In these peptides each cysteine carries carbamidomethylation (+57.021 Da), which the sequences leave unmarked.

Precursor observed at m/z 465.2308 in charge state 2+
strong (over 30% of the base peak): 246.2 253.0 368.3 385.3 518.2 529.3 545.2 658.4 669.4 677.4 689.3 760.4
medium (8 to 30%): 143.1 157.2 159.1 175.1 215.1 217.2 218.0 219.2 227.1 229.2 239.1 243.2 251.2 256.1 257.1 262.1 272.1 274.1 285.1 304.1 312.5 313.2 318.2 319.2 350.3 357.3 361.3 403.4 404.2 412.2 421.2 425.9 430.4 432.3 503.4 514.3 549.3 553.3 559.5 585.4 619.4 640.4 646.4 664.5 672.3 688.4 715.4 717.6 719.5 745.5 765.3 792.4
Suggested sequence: HDYEIPR (prob. 0.99)
Chemical formula: C41H60N12O13; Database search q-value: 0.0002; Stretches of unproven order: none
Labelled peaks:
385.3 y3
677.4 y5
253.0 b2
658.4 b5
368.3 y3-NH3
545.2 b4
514.3 y4
792.4 y6
175.1 y1
272.1 y2

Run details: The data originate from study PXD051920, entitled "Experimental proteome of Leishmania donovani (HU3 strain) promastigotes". The sample analysed here came from Leishmania donovani. Conditions of this sample: strain: HU3; material: promastigote cells; time: mid-logarithmic growth phase; medium: RPMI with 10% fetal bovine serum and hemin. Proteolysis was carried out with trypsin. Instrument = LTQ Orbitrap Velos. Fragment m/z values are accurate only to about 0.5.